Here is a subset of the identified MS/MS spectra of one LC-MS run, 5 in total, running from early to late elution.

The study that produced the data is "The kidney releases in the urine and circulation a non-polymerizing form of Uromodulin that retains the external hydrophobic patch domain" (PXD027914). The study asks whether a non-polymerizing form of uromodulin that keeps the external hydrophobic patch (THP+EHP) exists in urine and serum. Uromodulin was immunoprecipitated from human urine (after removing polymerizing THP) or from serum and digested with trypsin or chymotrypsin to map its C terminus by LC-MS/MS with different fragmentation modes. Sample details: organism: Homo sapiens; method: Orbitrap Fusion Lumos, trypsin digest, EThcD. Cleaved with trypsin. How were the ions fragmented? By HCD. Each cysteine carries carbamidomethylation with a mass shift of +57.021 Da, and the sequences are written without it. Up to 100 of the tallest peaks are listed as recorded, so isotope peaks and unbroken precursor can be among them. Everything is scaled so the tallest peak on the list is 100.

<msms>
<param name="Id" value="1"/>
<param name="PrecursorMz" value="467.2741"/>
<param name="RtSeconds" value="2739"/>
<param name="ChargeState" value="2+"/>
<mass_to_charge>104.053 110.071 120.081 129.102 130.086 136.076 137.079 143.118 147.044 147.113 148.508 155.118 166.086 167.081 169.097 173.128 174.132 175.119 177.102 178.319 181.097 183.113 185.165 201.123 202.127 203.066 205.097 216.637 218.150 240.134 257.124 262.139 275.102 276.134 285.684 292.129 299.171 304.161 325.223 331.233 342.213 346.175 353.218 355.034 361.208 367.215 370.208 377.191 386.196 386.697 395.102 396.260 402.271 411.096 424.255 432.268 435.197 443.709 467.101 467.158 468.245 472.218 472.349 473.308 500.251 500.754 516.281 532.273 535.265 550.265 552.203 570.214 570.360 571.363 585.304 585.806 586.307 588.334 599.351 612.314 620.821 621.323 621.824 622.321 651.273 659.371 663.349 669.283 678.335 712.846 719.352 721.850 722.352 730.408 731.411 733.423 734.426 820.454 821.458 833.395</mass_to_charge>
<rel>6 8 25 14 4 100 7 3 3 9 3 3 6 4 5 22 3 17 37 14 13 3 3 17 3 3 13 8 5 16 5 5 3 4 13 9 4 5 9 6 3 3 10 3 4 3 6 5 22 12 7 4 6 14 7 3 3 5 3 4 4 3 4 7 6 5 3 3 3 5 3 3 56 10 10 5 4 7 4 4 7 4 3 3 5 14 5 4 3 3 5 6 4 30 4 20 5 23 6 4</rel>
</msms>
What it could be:
1. LSYPAAIAK, 0.99
Stretches of unproven order: none
Interpreted peaks: immonium Y 136.076; y6 570.360; y8 820.454; a2 173.128; y7 733.423; b2 201.123; internal-PAA 240.134; y1-18 129.102; y6^2 285.684; b6-18 585.304; y6 13C 571.363; internal-PAAI 353.218; y1 147.113; internal-PAAIA 424.255; immonium Y 13C 137.079; y5 473.308; y3 331.233; y4 402.271; y8 13C 821.458; y7 13C 734.426; y2 218.150; y1-17 130.086; b6-18 13C 586.307; a2 13C 174.132; b2 13C 202.127; y7^2 367.215; b5 532.273; b3-18 346.175; b2-18 183.113

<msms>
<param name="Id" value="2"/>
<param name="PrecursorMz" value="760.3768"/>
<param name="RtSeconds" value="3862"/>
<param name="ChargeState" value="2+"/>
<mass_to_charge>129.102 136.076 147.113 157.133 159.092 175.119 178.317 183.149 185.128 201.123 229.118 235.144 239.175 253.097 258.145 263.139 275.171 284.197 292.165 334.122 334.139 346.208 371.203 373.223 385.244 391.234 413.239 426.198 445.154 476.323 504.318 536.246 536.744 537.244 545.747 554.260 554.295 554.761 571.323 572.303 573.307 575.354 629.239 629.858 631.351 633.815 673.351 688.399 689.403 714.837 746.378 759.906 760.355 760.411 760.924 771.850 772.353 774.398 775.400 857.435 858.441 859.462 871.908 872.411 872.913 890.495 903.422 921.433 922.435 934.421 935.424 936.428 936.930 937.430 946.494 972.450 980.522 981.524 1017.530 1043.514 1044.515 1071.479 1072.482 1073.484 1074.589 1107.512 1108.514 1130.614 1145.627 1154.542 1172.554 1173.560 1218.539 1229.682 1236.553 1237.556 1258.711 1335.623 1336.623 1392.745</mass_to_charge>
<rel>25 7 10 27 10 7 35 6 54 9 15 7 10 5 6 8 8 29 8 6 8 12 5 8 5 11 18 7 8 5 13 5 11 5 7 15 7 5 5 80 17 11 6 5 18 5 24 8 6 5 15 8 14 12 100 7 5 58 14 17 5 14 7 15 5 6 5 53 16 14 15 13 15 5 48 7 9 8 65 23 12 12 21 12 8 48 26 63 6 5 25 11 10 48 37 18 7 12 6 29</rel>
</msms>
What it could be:
1. ALVEWM(ox)TTPEAQK, 0.99
Stretches of unproven order: A1-L2, P9-E10
Interpreted peaks: y5 572.303; y7 774.398; b2 185.128; y8 921.433; y9 1107.512; y10 1236.553; b3 284.197; a2 157.133; y9 13C 1108.514; y1-18 129.102; y10-64 1172.554; y6 673.351; y9-64 1043.514; b4 413.239; y10 13C 1237.556; y8-64 857.435; y5 13C 573.307; y8 13C 922.435; y9^2 554.260; y7 13C 775.400; y9-64 13C 1044.515; y11 1335.623; y3 346.208; y10-64 13C 1173.560; immonium W 159.092; y1 147.113; y10-18 1218.539; y2 275.171; y9-17^2 545.747; y5-18 554.295; internal-PEAQ 426.198; y2-17 258.145; y11 13C 1336.623; y8-64 13C 858.441; y8-18 903.422; a4 385.244; y9^2 13C 554.761
Apparently also in the isolation window: KYVLASLDQSLQR, charge 2, m/z 760.93; its peaks: y1 175.119; b2 292.165; b3 391.234; b4 504.318; b5 575.354; y5 631.351; y6 746.378; y7 859.462; b8 890.495; y8 946.494; y9 1017.530; y10 1130.614; y11 1229.682; y12 1392.745

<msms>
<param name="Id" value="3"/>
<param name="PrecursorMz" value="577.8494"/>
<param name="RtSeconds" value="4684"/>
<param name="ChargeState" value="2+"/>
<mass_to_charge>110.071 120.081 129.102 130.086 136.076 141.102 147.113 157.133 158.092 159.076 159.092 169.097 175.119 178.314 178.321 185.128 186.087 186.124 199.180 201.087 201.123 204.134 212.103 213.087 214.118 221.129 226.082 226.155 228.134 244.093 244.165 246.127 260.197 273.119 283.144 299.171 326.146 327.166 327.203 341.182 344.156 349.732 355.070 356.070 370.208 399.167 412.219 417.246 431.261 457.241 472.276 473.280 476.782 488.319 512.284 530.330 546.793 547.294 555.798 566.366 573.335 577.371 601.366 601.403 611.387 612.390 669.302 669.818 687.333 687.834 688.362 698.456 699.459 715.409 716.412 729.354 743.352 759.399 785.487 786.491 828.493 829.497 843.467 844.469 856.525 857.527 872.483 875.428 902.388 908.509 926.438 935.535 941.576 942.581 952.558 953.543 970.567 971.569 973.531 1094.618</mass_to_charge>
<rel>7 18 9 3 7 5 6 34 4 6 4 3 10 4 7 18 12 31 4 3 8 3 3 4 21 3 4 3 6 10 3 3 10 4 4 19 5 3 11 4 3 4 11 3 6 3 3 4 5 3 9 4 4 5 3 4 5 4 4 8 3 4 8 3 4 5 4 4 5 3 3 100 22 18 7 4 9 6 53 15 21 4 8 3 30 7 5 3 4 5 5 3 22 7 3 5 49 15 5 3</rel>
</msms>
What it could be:
1. ALNASPLTVLR, 0.99
Stretches of unproven order: A1-L2, T8-L10
Interpreted peaks: y6 698.456; y7 785.487; y9 970.567; a2 157.133; y8 856.525; y6 13C 699.459; b3 299.171; b2 185.128; y9 13C 971.569; y7 13C 786.491; internal-NA 186.087; y1 175.119; internal-TV 201.123; y8 13C 857.527; b4 370.208; internal-AS 159.076; internal-LN 228.134; y9-17 953.543; y4 488.319; y6^2 349.732; internal-NAS 273.119; y1-17 158.092; y9-18^2 476.782; b5 457.241; y5 601.403; y9-18 952.558

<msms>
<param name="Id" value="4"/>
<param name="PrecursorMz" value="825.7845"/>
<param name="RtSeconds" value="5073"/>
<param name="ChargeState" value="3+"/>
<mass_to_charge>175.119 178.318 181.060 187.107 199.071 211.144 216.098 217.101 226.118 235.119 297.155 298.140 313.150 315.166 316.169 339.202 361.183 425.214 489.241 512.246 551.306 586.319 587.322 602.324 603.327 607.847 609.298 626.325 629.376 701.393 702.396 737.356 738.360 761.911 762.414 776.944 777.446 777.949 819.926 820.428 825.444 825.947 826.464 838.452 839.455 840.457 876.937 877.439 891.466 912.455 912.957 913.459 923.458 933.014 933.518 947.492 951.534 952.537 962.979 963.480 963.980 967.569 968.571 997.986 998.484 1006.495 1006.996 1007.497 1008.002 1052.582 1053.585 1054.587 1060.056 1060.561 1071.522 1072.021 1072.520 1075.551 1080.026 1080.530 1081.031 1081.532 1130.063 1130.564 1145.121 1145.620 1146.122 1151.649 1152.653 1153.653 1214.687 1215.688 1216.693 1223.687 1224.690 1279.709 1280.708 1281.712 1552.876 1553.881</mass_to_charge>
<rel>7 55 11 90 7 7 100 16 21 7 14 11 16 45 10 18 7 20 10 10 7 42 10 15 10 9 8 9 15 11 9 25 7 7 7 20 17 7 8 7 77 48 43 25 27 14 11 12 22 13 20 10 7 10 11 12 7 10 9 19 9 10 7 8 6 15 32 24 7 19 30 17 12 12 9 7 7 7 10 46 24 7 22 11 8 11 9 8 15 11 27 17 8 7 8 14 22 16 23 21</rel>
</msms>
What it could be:
1. ASIKADPHAPLLPLQPQSPQAQPA, 0.90
Stretches of unproven order: A1-D6, P7-A9, P10-L11, P13-Q15, P16-S18, P19-A21, P23-A24
Interpreted peaks: y2 187.107; y3 315.166; b6 586.319; b12 1214.687; b15 1552.876; b9 891.466; b15 13C 1553.881; b15^2 776.944; internal-PQAQ 425.214; internal-PLQ 339.202; b15^2 13C 777.446; b12 13C 1215.688; internal-PQS 313.150; internal-PHAPLL 629.376; y3-18 297.155; b22^2 13C 1145.620; b18^2 13C 933.518; y3-17 298.140; b18^2 933.014; b6 13C 587.322; y3 13C 316.169; b22^2 13C2 1146.122; b12^2 607.847; b22^2 1145.121; internal-PQSPQA 609.298; b12 13C2 1216.693; b15^2 13C2 777.949; y9 923.458; b11^2 551.306
Apparently also in the isolation window: SQVFSTADDNQGAVTIHVLQGER, charge 3, m/z 824.74; its peaks: y1 175.119; b2 216.098; y3 361.183; y4 489.241; y5 602.324; y6 701.393; y7 838.452; y8 951.534; y9 1052.582; y10 1151.649; y12 1279.709

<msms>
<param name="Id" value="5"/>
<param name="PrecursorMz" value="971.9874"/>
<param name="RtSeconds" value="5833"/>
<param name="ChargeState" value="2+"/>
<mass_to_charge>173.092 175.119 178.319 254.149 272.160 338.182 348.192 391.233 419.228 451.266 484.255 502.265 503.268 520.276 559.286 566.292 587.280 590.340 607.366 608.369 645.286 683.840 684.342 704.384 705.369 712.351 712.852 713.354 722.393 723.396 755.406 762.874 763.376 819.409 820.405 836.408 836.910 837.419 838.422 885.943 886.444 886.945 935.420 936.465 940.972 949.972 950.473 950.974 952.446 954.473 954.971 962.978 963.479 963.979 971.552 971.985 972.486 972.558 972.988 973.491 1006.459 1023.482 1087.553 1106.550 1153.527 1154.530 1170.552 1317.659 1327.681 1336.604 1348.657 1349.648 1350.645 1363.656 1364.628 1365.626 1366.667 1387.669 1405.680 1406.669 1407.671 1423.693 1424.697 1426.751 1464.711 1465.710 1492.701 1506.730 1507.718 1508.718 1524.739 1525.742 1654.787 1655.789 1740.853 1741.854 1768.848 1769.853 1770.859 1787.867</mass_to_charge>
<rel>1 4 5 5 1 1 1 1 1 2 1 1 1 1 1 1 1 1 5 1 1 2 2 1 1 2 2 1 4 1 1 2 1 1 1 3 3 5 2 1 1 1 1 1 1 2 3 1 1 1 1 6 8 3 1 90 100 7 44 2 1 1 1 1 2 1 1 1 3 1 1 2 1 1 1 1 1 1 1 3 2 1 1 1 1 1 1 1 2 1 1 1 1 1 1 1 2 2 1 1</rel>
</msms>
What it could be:
1. ATVFTGPVFADDDRLYR, 0.99
Stretches of unproven order: P7-V8
Interpreted peaks: prec^2 13C 972.486; prec^2 971.985; prec^2 13C2 972.988; prec-17^2 963.479; prec-18^2 962.978; y4 607.366; b3-18 254.149; y6 837.419; y5 722.393; y1 175.119; prec-17^2 13C 963.979; y12-17 1406.669; y14^2 836.408; y14^2 13C 836.910; y11-17 1349.648; y12^2 712.351; y12-17 13C 1407.671; prec^2 13C3 973.491; y11^2 13C 684.342; b16 1768.848; y13^2 762.874; y9-17 1153.527; y3 451.266; y13-17 1507.718; y11^2 683.840; y6 13C 838.422; b16 13C 1769.853; y12^2 13C 712.852; y4 13C 608.369; y6-18 819.409; y8-17 1006.459; y11-17 13C 1350.645; y15^2 885.943; y15^2 13C 886.444; y13^2 13C 763.376; y13-17 13C 1508.718; y12 1423.693; y5 13C 723.396; b3 272.160; b5-18 502.265; y9-17 13C 1154.530; y11 1366.667; y5-18 704.384; y13 1524.739; y12-18 1405.680; b16 13C2 1770.859; y2 338.182; y12 13C 1424.697; b4 419.228; y14-17 1654.787; a16 1740.853; y7-17 935.420; b6-18 559.286; y15^2 13C2 886.945; y8 1023.482; y11-18 1348.657; y9 1170.552; y14-17 13C 1655.789; a4 391.233; y4-17 590.340; b13 1336.604; y5-17 705.369; y13-18 1506.730; y6-18 13C 820.405; a14 1464.711; b8-18 755.406; b2 173.092; internal-TVF 348.192; y16^2 936.465; b5 520.276; b14 1492.701; y13 13C 1525.742; b11 1106.550; a14 13C 1465.710; y7 952.446; b5-18 13C 503.268; y12^2 13C2 713.354; a16 13C 1741.854; internal-PVFADD 645.286